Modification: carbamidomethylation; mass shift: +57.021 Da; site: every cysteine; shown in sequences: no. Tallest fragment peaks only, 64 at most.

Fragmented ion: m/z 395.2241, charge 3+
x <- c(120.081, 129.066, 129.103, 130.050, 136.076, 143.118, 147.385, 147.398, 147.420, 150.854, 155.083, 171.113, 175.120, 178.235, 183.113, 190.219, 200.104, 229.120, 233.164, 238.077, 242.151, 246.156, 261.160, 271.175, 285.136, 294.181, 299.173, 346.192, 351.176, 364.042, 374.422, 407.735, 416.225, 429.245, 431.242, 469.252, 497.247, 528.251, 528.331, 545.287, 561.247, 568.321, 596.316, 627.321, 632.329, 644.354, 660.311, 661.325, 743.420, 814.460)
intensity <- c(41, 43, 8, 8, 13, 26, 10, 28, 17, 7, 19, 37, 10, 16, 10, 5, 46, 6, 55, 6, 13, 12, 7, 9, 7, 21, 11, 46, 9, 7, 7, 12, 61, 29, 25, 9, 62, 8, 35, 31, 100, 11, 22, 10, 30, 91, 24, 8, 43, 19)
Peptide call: GALGAAVVNHFK, almost certain
Chemical formula: C54H86N16O14
Precursor error: -0.4 ppm
Cleavages seen: 9 of 11
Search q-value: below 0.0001
From protein: Dihydropteridine reductase (LOC113505357, A0A7E5WUH9)
Organism: Trichoplusia ni
Neutral mass: 1182.650 Da
Order not shown by the fragments: G1-A2, F11-K12
Peak labels: 294.181 [y2] | 431.242 [y3] | 545.287 [y4] | 644.354 [y5] | 743.420 [y6] | 814.460 [y7] | 407.735 [y7^2] | 129.066 [b2] | 242.151 [b3] | 299.173 [b4] | 129.103 [y1-18] | 627.321 [y5-17] | 271.175 [a4] | 200.104 [int GAA] | 351.176 [int VNH] | 120.081 [imm(F)]

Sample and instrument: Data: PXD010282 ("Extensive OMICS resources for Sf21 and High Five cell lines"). The study's record names Spodoptera frugiperda and Trichoplusia ni. Sample conditions: strain: High Five; material: cells; extract: tryptic peptides, high pH reversed-phase prefractionated; method: MaxQuant Andromeda peak list, HCD FTMS. Digestion of the proteins employed trypsin. Fragment peaks have been charge-reduced to 1+ wherever their charge could be determined.